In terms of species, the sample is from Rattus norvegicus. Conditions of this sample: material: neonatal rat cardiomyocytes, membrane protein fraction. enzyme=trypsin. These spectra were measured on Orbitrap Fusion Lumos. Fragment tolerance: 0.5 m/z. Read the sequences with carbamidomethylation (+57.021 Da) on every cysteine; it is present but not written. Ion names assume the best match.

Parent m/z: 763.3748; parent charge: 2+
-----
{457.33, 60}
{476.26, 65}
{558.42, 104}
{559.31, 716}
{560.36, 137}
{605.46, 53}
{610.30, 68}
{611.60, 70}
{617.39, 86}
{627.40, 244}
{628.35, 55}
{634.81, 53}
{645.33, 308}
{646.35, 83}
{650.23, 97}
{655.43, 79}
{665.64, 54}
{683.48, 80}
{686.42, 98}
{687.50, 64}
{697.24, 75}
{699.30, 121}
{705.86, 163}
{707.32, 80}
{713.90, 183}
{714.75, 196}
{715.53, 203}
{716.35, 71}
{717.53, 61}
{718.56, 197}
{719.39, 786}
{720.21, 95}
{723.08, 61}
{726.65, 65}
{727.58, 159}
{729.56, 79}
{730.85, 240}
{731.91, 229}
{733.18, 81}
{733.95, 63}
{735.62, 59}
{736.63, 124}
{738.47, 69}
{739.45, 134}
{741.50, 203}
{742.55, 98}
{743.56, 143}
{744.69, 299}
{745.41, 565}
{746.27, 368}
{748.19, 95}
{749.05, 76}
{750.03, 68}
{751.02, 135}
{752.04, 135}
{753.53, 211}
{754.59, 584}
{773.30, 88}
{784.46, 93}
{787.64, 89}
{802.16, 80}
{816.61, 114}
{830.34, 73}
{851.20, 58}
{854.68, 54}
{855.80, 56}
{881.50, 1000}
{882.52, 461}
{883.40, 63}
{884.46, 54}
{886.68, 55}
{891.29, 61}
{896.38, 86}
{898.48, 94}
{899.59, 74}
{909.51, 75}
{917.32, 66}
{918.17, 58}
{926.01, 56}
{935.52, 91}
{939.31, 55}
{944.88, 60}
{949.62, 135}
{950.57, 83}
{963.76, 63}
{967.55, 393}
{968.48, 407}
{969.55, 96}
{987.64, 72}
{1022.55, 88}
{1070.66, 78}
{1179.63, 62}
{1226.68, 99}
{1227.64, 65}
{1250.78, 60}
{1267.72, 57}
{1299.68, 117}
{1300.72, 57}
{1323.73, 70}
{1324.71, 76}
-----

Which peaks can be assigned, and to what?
{"y5": 559.31, "y7 +PQ": 784.46, "y8 +P": 881.50, "y9 +S": 968.48, "y12 +DDT": 1299.68, "b4": 457.33, "b5 +T": 558.42, "b6 +S": 645.33, "b9 +PPQ": 967.55, "b6-H2O": 627.40, "a6": 617.39, "precursor-H2O++": 754.59, "y5 isotope": 560.36, "b6 isotope": 646.35, "y8 isotope": 882.52, "y9 isotope": 969.55, "y12 isotope": 1300.72}

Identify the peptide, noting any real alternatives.
1. ILDDTSPPQPGEEK (99%)